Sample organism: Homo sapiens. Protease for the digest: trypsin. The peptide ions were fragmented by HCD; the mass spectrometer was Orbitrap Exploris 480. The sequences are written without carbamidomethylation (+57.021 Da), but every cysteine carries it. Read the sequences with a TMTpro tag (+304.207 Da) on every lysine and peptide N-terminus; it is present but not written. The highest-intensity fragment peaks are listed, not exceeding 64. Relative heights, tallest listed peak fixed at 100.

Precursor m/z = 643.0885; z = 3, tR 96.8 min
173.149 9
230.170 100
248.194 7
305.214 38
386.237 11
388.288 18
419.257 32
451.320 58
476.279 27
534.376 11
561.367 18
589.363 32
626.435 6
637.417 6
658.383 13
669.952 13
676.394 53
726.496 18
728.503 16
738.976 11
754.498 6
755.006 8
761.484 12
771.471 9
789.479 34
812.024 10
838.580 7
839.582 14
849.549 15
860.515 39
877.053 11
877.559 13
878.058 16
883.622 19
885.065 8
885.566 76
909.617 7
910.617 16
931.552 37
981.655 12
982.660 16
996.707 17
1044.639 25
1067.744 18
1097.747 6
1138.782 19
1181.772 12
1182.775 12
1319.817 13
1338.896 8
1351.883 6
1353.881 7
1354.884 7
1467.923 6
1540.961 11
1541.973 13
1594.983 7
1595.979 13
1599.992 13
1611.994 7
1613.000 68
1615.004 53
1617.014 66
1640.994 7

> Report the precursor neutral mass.
Applying (m/z − 1.00728) × 3 yields 1926.244 Da.

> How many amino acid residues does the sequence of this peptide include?
Number of residues: 10.

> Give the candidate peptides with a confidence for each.
NGLSLAALKK, very high, 99%

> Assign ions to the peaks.
305.214	tag ion
419.257	b1
451.320	y1
476.279	b2
534.376	y4^2
561.367	a3
589.363	b3
626.435	y6^2
637.417	parent-NH3^3
658.383	b4-H2O
669.952	y7^2
676.394	b4
726.496	y8^2
738.976	b9^2
755.006	y9^2
761.484	a5
771.471	b5-H2O
789.479	b5
860.515	b6
883.622	y2
931.552	b7
996.707	y3
1044.639	b8
1067.744	y4
1138.782	y5
1338.896	y7

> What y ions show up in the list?
y1, y2, y3, y4, y5, y6, y7, y8 and y9.

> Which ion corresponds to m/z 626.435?
The peak at m/z 626.435 belongs to y6^2, i.e. the last 6 residues (LAALKK), charge 2+.